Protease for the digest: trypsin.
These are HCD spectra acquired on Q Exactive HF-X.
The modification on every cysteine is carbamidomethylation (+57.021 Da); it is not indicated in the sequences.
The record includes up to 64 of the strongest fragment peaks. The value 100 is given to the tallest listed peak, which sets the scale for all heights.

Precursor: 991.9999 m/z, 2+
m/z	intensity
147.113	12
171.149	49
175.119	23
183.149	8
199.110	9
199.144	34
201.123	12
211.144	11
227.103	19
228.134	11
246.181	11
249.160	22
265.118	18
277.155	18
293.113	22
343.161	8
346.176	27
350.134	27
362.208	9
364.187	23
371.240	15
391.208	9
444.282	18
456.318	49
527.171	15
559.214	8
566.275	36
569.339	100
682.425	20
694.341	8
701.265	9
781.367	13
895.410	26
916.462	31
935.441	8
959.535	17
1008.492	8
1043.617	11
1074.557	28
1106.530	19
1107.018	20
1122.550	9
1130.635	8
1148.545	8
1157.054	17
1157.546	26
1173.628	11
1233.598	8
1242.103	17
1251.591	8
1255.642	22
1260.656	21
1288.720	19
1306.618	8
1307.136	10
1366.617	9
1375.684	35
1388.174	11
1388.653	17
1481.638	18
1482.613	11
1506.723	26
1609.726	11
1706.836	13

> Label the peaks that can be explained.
{"y_1": 175.119, "y_3": 371.240, "y_5": 569.339, "y_6": 682.425, "y_8": 959.535, "y_9": 1074.557, "y_10": 1173.628, "y_11": 1260.656, "y_12": 1375.684, "y_13": 1506.723, "y_15": 1706.836, "b_2": 277.155, "b_3": 364.187, "b_3-H2O": 346.176, "a_2": 249.160}

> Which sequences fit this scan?
IYSLMDSVDNYIPTPVR
Assignment confidence: 0.99
Next best: n/a

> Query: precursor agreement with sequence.
The m/z calculates to 991.9982, so the error is +1.7 ppm.

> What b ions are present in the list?
b2 and b3.

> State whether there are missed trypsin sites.
Zero.